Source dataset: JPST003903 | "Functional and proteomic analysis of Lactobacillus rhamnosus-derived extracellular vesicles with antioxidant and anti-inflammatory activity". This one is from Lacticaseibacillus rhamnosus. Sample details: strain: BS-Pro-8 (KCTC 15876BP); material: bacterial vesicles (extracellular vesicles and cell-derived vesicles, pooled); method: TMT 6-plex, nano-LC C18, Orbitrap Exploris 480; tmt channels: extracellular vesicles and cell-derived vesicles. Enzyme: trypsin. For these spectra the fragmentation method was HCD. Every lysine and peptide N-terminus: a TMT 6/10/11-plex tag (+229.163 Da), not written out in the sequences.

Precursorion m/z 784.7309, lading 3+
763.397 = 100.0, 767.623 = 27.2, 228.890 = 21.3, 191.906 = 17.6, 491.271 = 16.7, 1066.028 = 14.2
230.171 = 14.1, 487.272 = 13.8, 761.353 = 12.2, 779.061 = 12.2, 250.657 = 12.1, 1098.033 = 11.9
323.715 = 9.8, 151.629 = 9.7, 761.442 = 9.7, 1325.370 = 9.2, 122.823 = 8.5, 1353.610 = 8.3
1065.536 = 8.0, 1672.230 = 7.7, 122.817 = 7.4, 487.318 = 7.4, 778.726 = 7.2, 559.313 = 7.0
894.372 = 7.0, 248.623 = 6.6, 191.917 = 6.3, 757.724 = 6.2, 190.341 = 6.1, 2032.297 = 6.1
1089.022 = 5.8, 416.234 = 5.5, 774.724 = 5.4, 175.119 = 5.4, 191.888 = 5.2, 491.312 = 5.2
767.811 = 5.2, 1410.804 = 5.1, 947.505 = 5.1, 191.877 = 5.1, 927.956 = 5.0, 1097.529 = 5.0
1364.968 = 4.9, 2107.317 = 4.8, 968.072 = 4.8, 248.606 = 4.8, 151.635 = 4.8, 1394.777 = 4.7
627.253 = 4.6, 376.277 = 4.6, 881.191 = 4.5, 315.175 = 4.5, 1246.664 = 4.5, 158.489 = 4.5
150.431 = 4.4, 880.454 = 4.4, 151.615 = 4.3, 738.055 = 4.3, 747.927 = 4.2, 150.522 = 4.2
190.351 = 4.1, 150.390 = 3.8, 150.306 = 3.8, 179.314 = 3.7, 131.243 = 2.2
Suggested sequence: ADSM(ox)EDIVEAVEGDNKR
P(correct): 90%
Elemental formula: C91[13C]8H164N24[15N]2O37S
Calculated mass: 2351.1680 Da
Precursor mass error: +1.2 ppm
Share of listed intensity explained: 33%
Backbone bonds with an ion: 8 of 16
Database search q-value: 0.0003
Protein's organism: Lacticaseibacillus rhamnosus
Fragment assignments: {"763.397": "precursor-CH4SO³⁺", "230.171": "tag ion", "779.061": "precursor-NH3³⁺", "323.715": "y3²⁺", "761.442": "y4", "778.726": "precursor-H2O³⁺", "559.313": "y8²⁺", "894.372": "b6", "416.234": "b2", "175.119": "y1", "947.505": "y6", "1246.664": "y9"}